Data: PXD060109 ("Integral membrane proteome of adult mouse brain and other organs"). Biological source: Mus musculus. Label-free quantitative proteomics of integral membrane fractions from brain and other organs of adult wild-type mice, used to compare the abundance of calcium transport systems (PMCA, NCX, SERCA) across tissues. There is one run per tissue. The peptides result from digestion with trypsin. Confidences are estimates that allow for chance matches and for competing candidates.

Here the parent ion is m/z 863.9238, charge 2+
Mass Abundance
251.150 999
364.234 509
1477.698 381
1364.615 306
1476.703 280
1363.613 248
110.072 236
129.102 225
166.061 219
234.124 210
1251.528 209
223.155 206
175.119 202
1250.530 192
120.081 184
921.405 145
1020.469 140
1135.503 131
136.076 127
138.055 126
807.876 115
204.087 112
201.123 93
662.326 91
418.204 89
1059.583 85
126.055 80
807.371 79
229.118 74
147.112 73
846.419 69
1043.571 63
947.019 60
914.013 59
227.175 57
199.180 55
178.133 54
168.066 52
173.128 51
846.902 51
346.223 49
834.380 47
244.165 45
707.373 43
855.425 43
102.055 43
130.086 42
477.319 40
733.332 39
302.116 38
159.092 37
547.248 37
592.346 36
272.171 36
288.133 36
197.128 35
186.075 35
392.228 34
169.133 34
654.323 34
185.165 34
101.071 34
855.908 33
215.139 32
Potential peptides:
1) LHLLDDVSTWEAGDR (prob. 99%)
Precursor mass error: +0.5 ppm | Cleavages seen: 11 of 14 | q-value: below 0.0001 | Organism: Mus musculus | Stretches of unproven order: L1-H2, A12-D14
Explained peaks: 175.119 -> y1, 418.204 -> y4, 547.248 -> y5, 733.332 -> y6, 834.380 -> y7, 921.405 -> y8, 1020.469 -> y9, 1135.503 -> y10, 1250.530 -> y11, 1363.613 -> y12, 1476.703 -> y13, 251.150 -> b2, 364.234 -> b3, 477.319 -> b4, 592.346 -> b5, 707.373 -> b6, 346.223 -> b3-H2O, 223.155 -> a2, 199.180 -> internal LL-CO, 201.123 -> internal LD-CO, 227.175 -> internal LL, 229.118 -> internal LD, 288.133 -> internal TW, 102.055 -> E immonium, 110.072 -> H immonium, 159.092 -> W immonium, 1251.528 -> y11 isotope, 1364.615 -> y12 isotope, 1477.698 -> y13 isotope